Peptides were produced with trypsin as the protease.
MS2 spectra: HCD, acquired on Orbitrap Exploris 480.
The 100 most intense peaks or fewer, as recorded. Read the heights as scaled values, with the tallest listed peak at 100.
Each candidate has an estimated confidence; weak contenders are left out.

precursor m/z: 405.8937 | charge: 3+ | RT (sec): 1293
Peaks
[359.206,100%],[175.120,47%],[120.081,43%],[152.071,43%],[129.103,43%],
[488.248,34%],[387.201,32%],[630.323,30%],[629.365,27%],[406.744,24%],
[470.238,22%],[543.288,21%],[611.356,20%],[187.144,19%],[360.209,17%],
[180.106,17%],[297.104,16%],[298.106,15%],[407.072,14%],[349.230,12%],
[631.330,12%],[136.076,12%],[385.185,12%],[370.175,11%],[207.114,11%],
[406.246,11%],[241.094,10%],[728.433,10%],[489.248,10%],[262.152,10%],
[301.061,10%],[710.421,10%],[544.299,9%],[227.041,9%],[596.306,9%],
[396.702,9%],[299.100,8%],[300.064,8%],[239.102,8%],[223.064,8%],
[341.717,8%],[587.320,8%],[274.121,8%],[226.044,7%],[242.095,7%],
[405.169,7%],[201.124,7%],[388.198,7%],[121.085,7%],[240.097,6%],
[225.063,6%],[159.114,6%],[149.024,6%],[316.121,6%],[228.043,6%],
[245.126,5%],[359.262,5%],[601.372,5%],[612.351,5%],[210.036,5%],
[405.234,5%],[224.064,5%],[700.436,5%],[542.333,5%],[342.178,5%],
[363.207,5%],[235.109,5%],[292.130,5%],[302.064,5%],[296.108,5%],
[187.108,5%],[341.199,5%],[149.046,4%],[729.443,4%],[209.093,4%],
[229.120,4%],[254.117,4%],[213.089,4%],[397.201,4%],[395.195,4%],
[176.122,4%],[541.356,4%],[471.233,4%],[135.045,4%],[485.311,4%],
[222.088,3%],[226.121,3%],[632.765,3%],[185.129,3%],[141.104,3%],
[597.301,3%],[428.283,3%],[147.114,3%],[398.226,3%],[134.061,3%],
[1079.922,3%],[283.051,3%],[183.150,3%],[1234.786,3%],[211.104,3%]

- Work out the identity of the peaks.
  175.120 -> y1 +R, 262.152 -> y2 +S, 359.206 -> y3 +P, 180.106 -> y3 2+, 488.248 -> y4 +E, 587.320 -> y5 +V, 544.299 -> y11 2+, 485.311 -> b5, 542.333 -> b6 +G, 629.365 -> b7 +S, 728.433 -> b8 +V, 245.126 -> y2-NH3, 341.199 -> y3-H2O, 342.178 -> y3-NH3, 470.238 -> y4-H2O, 611.356 -> b7-H2O, 710.421 -> b8-H2O, 601.372 -> a7, 700.436 -> a8, 176.122 -> y1 isotope, 360.209 -> y3 isotope, 489.248 -> y4 isotope, 729.443 -> b8 isotope

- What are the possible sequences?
  KLSVGGSVEPSR (0.99)

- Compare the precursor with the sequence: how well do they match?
  Theoretical m/z = 405.8946, thus error = -2.2 ppm.

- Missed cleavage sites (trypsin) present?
  Missed sites: 1, after K1.